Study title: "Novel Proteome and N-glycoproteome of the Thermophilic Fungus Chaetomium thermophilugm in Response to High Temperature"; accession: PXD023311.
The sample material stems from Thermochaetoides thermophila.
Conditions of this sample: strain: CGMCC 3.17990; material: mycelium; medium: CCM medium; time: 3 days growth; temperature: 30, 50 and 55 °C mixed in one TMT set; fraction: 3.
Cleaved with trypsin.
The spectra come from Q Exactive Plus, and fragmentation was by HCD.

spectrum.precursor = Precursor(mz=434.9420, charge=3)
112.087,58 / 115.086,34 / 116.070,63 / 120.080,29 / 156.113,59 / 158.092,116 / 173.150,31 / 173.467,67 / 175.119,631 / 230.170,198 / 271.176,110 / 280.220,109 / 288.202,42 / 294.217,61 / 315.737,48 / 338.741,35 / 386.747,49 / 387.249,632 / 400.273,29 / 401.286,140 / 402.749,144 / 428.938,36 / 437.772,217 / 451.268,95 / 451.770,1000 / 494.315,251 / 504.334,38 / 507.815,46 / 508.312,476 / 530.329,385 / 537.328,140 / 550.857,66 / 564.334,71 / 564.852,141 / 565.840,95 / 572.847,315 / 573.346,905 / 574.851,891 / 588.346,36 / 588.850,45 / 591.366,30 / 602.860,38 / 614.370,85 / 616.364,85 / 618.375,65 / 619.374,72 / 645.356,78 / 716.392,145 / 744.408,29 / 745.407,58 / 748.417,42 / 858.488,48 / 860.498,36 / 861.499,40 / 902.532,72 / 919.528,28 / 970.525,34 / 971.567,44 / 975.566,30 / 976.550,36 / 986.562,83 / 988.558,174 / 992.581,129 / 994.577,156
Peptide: (tmt)-K(tmt)ADEILR - very high, 99%
Calculated mass: 1301.8073 Da
Error: -2.4 ppm
Share of listed intensity explained: 45%
Backbone bonds with an ion: 6 of 6
Species: Chaetomium thermophilum
Annotation:
| m/z | ion |
|---|---|
| 175.119 | y1 |
| 288.202 | y2 |
| 401.286 | y3 |
| 530.329 | y4 |
| 645.356 | y5 |
| 716.392 | y6 |
| 294.217 | b1++ |
| 387.249 | b3++ |
| 902.532 | b4 |
| 451.770 | b4++ |
| 508.312 | b5++ |
| 564.852 | b6++ |
| 158.092 | y1-NH3 |
| 271.176 | y2-NH3 |
| 428.938 | parent-H2O+++ |
| 112.087 | R-NH3 immonium |
| 230.170 | cleaved tag |